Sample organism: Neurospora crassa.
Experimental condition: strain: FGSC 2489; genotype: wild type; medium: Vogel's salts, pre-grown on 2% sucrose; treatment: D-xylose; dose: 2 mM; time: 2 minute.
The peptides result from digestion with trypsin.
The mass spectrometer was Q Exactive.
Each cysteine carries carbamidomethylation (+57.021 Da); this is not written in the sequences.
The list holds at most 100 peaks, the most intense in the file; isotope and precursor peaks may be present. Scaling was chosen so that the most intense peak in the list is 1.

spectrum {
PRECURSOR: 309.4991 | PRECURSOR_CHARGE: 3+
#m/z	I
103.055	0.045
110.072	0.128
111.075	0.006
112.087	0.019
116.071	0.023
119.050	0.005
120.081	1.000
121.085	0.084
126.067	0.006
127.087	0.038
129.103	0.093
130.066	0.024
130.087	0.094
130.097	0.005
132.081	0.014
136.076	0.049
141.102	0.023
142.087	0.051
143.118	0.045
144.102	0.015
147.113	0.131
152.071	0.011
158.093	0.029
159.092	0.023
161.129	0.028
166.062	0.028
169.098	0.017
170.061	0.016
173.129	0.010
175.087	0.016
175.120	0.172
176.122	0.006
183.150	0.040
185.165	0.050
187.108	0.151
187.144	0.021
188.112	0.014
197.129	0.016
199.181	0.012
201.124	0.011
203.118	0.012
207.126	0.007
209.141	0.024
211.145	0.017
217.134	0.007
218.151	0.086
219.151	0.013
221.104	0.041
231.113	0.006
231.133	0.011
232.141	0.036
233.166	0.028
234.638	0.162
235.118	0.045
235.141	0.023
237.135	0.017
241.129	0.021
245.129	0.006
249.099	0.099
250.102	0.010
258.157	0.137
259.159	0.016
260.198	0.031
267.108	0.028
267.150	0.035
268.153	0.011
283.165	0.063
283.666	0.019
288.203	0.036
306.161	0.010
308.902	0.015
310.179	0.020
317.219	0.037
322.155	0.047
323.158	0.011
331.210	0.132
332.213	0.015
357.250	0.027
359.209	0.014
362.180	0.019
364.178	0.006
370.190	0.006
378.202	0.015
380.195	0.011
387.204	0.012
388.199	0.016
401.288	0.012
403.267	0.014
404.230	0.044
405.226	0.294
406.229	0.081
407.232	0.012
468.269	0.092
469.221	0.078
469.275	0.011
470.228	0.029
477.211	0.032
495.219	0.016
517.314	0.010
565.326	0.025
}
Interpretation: DVFPHVGR, very high, 98%
PTMs: none
Chemical formula: C42H63N13O11
Mass error: -1.6 ppm
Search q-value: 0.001
Protein match: NIMA-interacting protein TinC (NCU03125, Q7SFX0)
Protein positions: 247-254
Neutral mass: 925.475 Da
Annotated peaks:
110.072  imm. H
111.075  imm. H 13C
112.087  imm. R-NH3
120.081  imm. F
121.085  imm. F 13C
158.093  y1-NH3
175.120  y1
176.122  y1 13C
187.108  a2
188.112  a2 13C
207.126  internal-PH-CO
209.141  internal-HV-CO
217.134  internal-FP-CO
232.141  y2
234.638  y4++
235.118  internal-PH
235.141  y4++ 13C
237.135  internal-HV
245.129  internal-FP
283.165  y5++
283.666  y5++ 13C
331.210  y3
332.213  y3 13C
468.269  y4
469.275  y4 13C
565.326  y5